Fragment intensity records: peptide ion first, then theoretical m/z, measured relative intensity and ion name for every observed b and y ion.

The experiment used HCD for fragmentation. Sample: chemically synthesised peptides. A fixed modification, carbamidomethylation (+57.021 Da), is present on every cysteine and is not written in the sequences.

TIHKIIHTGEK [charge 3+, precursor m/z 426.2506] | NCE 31
147.113[24] [y1+];215.139[15] [b2+];333.177[7] [y3+];352.198[7] [b3+];434.225[28] [y4+]
463.277[19] [y8++];531.806[100] [y9++];571.283[17] [y5+];593.377[6] [b5+];684.367[17] [y6+]
797.452[30] [y7+];925.547[14] [y8+]

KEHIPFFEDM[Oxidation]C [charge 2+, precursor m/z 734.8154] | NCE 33
179.048[68] [y1+];258.145[8] [b2+];326.084[37] [y2+];376.708[1] [b6++];395.204[23] [b3+]
441.111[16] [y3+];450.242[4] [b7++];508.288[100] [b4+];514.764[3] [b8++];570.153[3] [y4+]
572.277[13] [b9++];605.341[2] [b5+];645.795[1] [b10++];717.222[8] [y5+];752.409[7] [b6+]
864.290[2] [y6+];899.477[5] [b7+];961.343[23] [y7+];1028.520[5] [b8+];1074.427[1] [y8+]
1143.547[6] [b9+];1290.582[1] [b10+]

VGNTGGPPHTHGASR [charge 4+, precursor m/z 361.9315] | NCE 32
157.097[22] [b2+];175.119[15] [y1+];262.151[10] [y2+];264.138[20] [y5++];271.140[5] [b3+]
288.147[5] [y8+++];314.662[17] [y6++];320.498[22] [y9+++];333.188[8] [y3+];339.506[4] [y10+++]
358.513[2] [y11+++];372.188[7] [b4+];383.191[53] [y7++];390.210[77] [y4+];409.201[9] [b9++]
424.202[4] [b14+++];429.209[1] [b5+];431.718[88] [y8++];480.244[100] [y9++];486.231[2] [b6+]
508.755[41] [y10++];527.268[81] [y5+];537.265[60] [y11++];587.789[19] [y12++];628.316[97] [y6+]
765.375[39] [y7+];862.428[79] [y8+];959.481[1] [y9+]

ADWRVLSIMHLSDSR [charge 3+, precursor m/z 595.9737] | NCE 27
175.119[12] [y1+];262.151[100] [y2+];357.680[31] [y6++];423.200[12] [y7++];464.210[31] [y4+]
577.294[44] [y5+];605.313[37] [b10++];661.856[19] [b11++];714.353[31] [y6+];762.885[81] [b13++]
828.436[12] [b7+];941.520[19] [b8+];1072.561[25] [b9+]

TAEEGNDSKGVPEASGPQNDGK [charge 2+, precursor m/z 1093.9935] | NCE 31
173.092[5] [b2+];204.134[11] [y2+];302.135[5] [b3+];319.161[8] [y3+];431.177[3] [b4+]
433.204[8] [y4+];658.315[15] [y6+];715.337[18] [y7+];717.269[10] [b7+];802.369[16] [y8+]
804.301[3] [b8+];873.406[16] [y9+];878.908[6] [y18++];932.396[6] [b9+];943.430[8] [y19++]
989.417[10] [b10+];992.430[2] [b20++];1002.449[3] [y10+];1007.951[6] [y20++];1088.485[58] [b11+]
1099.501[100] [y11+];1198.570[3] [y12+];1255.591[16] [y13+];1314.581[5] [b13+];1383.686[5] [y14+]
1385.618[5] [b14+];1470.718[10] [y15+];1472.650[3] [b15+];1529.671[2] [b16+]

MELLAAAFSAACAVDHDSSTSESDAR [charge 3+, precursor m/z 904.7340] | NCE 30
175.119[7] [y1+];246.156[44] [y2+];261.090[100] [b2+];361.183[3] [y3+];374.174[79] [b3+]
448.215[13] [y4+];487.258[9] [b4+];558.296[11] [b5+];629.333[7] [b6+];653.761[3] [y12++]
664.290[3] [y6+];700.370[3] [b7+];738.813[3] [y14++];765.337[8] [y7+];818.829[12] [y15++]
854.347[26] [y16++];889.866[20] [y17++];933.382[48] [y18++];939.401[19] [y9+];1006.916[77] [y19++]
1042.435[73] [y20++];1054.428[15] [y10+];1077.953[87] [y21++];1113.472[91] [y22++];1170.014[38] [y23++]
1191.487[19] [y11+];1226.556[13] [y24++];1306.514[24] [y12+];1405.583[8] [y13+];1476.620[9] [y14+]
1636.650[4] [y15+];1707.688[2] [y16+]